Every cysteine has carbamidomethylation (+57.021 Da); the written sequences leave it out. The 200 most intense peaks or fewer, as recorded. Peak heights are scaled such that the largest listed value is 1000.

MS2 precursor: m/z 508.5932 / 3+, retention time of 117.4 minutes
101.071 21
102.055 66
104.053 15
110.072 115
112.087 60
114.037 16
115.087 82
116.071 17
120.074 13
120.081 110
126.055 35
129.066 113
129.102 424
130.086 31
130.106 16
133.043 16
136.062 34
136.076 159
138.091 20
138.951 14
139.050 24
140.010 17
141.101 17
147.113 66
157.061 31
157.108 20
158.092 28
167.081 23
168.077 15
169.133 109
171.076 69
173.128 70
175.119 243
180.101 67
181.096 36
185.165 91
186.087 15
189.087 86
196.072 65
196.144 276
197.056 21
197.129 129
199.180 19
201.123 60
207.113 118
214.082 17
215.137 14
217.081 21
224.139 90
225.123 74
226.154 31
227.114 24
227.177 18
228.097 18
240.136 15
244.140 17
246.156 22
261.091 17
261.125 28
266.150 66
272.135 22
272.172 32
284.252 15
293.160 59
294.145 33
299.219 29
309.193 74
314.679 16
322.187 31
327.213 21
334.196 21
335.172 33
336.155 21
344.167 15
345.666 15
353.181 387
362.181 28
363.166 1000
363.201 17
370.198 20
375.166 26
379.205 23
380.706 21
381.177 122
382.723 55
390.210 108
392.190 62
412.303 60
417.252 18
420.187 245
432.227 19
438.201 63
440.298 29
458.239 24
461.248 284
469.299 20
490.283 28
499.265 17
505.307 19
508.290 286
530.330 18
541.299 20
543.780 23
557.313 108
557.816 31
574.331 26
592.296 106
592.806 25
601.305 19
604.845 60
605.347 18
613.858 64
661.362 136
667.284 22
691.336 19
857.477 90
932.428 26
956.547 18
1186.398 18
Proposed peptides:
#1 LM[Oxidation]T[Phospho]PKPVSIATNR, probability 99%
PTMs: oxidation on M2 and phosphorylation on T3
Elemental formula: C62H111N18O22PS
Calculated mass: 1522.7579 Da
Mass error: -0.1 ppm
Bond coverage: 7 of 12
Protein match: Nuclear pore complex protein Nup153 (NUP153, P49790)
Measured neutral mass: 1522.758 Da
What each peak is: 461.248 is y4 | 175.119 is y1 | 661.362 is y6 | 197.129 is b2-CH4SO | 390.210 is y3 | 557.313 is y5-NH3 | 857.477 is y8 | 112.087 is immonium R-NH3 | 261.125 is b2 | 158.092 is y1-NH3 | 932.428 is b8-H2O | 574.331 is y5 | 272.135 is y2-NH3 | 667.284 is b5 | 157.108 is y1-H2O | 104.053 is immonium M | 344.167 is b3-H3PO4

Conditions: Sampled organism(s): Homo sapiens. Recorded for this sample: health: multiple myeloma; strain: AMO-1; extract: phosphopeptide enrichment (Fe3+-IMAC). Cleaved with trypsin. Instrument and fragmentation method: Q Exactive Plus, HCD.